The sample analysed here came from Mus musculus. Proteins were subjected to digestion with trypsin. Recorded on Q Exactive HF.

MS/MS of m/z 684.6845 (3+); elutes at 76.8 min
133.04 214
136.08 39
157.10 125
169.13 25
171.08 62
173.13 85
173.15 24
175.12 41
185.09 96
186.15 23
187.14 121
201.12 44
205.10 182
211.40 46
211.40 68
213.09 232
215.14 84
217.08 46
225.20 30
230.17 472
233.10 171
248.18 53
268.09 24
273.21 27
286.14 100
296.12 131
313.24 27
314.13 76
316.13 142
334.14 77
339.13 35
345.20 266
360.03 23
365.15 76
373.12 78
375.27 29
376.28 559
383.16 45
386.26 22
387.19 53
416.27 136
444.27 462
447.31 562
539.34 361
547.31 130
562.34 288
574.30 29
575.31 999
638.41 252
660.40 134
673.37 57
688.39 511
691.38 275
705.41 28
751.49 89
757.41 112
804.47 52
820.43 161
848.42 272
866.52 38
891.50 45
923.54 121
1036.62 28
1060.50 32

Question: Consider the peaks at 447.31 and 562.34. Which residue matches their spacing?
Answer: Taking the difference yields 115.03, in agreement with aspartate (D), residue mass 115.03.

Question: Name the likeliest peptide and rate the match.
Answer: [TMT6plex]-DVMIC[Carbamidomethyl]PDTSLEDAK[TMT6plex]
Conf.: 0.99

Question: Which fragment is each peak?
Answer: 376.28 = y1; 447.31 = y2; 562.34 = y3; 691.38 = y4; 804.47 = y5; 891.50 = y6; 345.20 = b1; 444.27 = b2; 575.31 = b3; 688.39 = b4; 848.42 = b5; 1060.50 = b7; 673.37 = y4-H2O; 416.27 = a2; 547.31 = a3; 660.40 = a4; 820.43 = a5; 173.13 = internal SL-CO; 185.09 = internal PD-CO; 201.12 = internal SL; 213.09 = internal PD; 217.08 = internal DT; 296.12 = internal PDT-H2O; 314.13 = internal PDT; 373.12 = internal C[Carbamidomethyl]PD; 133.04 = imm. C(cam); 230.17 = tag ion

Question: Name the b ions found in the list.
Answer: b1, b2, b3, b4, b5 and b7.

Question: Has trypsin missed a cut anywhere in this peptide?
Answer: It has none.